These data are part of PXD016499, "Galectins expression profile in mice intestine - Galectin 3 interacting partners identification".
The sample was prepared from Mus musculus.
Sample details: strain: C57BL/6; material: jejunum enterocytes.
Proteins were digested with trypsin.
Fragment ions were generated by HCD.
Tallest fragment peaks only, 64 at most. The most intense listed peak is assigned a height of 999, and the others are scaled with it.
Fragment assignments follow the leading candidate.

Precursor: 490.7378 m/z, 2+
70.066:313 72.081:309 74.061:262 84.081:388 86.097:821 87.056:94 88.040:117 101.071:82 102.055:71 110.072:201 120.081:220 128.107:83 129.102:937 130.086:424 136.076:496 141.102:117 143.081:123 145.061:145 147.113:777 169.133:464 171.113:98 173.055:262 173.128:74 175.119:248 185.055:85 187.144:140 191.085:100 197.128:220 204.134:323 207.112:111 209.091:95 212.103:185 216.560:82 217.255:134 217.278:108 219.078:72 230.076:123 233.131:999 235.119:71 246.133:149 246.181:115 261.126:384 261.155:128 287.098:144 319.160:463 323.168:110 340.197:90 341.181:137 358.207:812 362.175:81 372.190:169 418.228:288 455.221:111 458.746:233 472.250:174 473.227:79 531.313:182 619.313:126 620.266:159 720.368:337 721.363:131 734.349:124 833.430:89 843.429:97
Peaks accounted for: 72.081 V immonium; 84.081 K-17 immonium; 86.097 L/I immonium; 88.040 a1; 129.102 y1-18; 130.086 y1-17; 136.076 Y immonium; 145.061 a2; 147.113 y1; 173.055 b2; 204.134 y2; 230.076 b3; 287.098 b4; 319.160 y3; 418.228 y4; 531.313 y5
Candidate peptides:
#1 DGGGYIVN[Deamidated]GK, confident, 99%
Modifications: deamidation on N8; Elemental formula: C42H65N11O16; Error: -0.0 ppm; Intensity explained: 42%; Bonds covered: 8 of 9; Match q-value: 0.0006; Measured neutral mass: 979.461 Da